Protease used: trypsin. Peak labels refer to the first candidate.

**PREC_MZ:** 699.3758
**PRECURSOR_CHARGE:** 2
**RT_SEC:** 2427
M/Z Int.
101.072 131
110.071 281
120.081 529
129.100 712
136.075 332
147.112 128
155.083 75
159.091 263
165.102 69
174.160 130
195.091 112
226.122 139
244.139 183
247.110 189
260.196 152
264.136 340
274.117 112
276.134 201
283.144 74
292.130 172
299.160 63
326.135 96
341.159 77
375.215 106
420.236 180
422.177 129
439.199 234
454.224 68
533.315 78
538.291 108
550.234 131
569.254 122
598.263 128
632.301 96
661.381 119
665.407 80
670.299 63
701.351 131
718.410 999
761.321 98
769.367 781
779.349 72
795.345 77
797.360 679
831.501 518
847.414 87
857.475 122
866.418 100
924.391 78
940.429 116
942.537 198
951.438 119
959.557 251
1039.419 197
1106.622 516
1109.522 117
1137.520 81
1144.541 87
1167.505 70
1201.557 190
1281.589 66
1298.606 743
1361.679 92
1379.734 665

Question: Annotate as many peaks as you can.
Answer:
147.112  y_1 +K
661.381  y_7
718.410  y_8 +G
831.501  y_9 +I
959.557  y_10 +Q
1106.622  y_11 +F
292.130  b_2 +QY
439.199  b_3 +F
942.537  y_10-NH3
274.117  b_2-H2O
422.177  b_3-NH3
550.234  b_4-NH3
847.414  b_8-H2O
101.072  a_1
264.136  a_2
120.081  imm. F
136.075  imm. Y

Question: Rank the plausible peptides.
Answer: QYFQIGGAISSVK, 0.99